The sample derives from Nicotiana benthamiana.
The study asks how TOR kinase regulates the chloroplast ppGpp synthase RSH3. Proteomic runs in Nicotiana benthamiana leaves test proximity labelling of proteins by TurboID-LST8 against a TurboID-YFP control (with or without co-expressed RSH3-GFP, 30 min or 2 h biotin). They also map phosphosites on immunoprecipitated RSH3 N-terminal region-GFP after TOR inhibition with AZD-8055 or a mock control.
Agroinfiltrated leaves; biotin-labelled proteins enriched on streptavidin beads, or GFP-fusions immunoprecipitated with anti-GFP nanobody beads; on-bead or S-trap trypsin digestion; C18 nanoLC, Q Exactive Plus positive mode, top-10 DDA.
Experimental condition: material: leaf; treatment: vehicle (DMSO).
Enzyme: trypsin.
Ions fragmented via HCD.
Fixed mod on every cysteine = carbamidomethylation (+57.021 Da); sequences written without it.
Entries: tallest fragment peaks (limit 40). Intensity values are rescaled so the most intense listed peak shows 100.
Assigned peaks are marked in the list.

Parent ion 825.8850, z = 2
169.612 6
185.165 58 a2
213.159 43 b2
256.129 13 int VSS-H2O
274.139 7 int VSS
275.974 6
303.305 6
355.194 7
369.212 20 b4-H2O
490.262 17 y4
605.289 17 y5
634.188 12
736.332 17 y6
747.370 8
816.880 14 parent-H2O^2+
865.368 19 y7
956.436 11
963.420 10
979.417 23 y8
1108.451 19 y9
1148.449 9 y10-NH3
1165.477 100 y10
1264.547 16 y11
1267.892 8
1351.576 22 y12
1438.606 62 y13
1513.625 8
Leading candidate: IVSSVGENEMDSQQK
Reliability: 99%
Chemical formula: C66H111N19O28S; Precursor mass error: -0.7 ppm; Explained intensity: 85%; Measured neutral mass: 1649.755 Da